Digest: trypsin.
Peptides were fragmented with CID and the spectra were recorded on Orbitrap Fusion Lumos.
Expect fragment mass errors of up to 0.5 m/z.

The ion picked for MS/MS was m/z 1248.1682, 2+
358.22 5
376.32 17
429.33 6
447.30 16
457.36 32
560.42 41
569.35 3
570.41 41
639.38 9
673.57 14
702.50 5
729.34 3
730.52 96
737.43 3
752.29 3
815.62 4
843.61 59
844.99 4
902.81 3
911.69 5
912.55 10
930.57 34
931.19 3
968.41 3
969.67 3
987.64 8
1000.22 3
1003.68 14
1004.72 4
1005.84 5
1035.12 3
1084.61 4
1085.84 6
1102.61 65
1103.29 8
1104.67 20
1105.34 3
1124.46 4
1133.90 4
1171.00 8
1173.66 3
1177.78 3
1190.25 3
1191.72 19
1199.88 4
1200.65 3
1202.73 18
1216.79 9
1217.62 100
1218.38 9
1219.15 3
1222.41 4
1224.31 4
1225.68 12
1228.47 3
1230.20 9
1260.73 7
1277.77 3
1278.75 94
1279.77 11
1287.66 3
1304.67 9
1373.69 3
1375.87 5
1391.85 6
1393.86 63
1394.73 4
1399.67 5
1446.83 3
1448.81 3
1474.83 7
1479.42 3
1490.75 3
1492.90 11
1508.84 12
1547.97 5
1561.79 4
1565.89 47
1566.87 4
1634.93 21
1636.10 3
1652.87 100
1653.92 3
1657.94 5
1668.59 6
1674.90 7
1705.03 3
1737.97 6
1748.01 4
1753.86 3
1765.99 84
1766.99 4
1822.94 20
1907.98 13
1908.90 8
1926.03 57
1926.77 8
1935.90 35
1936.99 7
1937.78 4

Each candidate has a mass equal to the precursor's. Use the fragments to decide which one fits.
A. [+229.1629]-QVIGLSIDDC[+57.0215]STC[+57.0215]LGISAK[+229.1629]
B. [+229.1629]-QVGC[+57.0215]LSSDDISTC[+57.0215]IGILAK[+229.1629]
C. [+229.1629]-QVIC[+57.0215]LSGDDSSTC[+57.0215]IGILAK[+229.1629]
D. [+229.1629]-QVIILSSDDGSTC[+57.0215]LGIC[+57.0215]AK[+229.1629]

[+229.1629]-QVIC[+57.0215]LSGDDSSTC[+57.0215]IGILAK[+229.1629] (C). Matched ions (b and y): 8 for A, 19 for B, 29 for C and 8 for D.

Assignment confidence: 99%
Ion assignments: 1217.62 (b9), 1652.87 (y14), 730.52 (y5), 1278.75 (y10), 1765.99 (y15), 1102.61 (b8), 1393.86 (y11), 843.61 (y6), 1926.03 (y16), 1565.89 (y13), 570.41 (b3), 560.42 (y3), 1935.90 (b16), 930.57 (b6), 457.36 (b2), 1104.67 (y8), 1822.94 (b15), 1191.72 (y9), 376.32 (y1), 447.30 (y2), 673.57 (y4), 1003.68 (y7), 1907.98 (y16-H2O or a16), 1508.84 (y12), 1279.77 (y10 iso1), 1492.90 (b12), 912.55 (b6-H2O), 1304.67 (b10), 987.64 (b7), 1474.83 (b12-H2O), 1936.99 (b16 iso1), 1260.73 (y10-H2O), 1391.85 (b11), 1737.97 (a14), 702.50 (a4), 1375.87 (y11-H2O), 358.22 (b1), 1566.87 (y13 iso1), 1394.73 (y11 iso1), 1004.72 (y7 iso1), 815.62 (a5), 1766.99 (y15 iso1), 1084.61 (b8-H2O), 969.67 (b7-H2O), 1373.69 (b11-H2O), 1653.92 (y14 iso1), 1287.66 (b10-NH3), 1490.75 (y12-H2O), 1173.66 (y9-H2O)